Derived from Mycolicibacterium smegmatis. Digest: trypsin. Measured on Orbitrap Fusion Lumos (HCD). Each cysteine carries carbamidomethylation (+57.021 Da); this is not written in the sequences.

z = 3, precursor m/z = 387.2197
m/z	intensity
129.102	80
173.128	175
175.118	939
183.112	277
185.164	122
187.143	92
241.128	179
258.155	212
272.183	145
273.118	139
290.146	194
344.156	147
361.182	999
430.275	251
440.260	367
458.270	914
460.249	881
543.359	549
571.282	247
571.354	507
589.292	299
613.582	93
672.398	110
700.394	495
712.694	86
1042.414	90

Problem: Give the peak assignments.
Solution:
mz,ion
175.118,y1 +R
290.146,y2 +D
361.182,y3 +A
460.249,y4 +V
589.292,y5 +E
258.155,b2 +TR
458.270,b4 +IS
571.354,b5 +I
700.394,b6 +E
273.118,y2-NH3
344.156,y3-NH3
571.282,y5-H2O
241.128,b2-NH3
440.260,b4-H2O
430.275,a4
543.359,a5
672.398,a6

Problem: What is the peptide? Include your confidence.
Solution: TRISIEVADR
Certainty: confident, 99%
Alternative assignments: nothing close

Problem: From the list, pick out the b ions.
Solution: b2, b4, b5 and b6.

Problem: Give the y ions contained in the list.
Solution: y1, y2, y3, y4 and y5.

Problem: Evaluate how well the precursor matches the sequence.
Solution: The computed m/z is 387.2192; the error is therefore +1.4 ppm.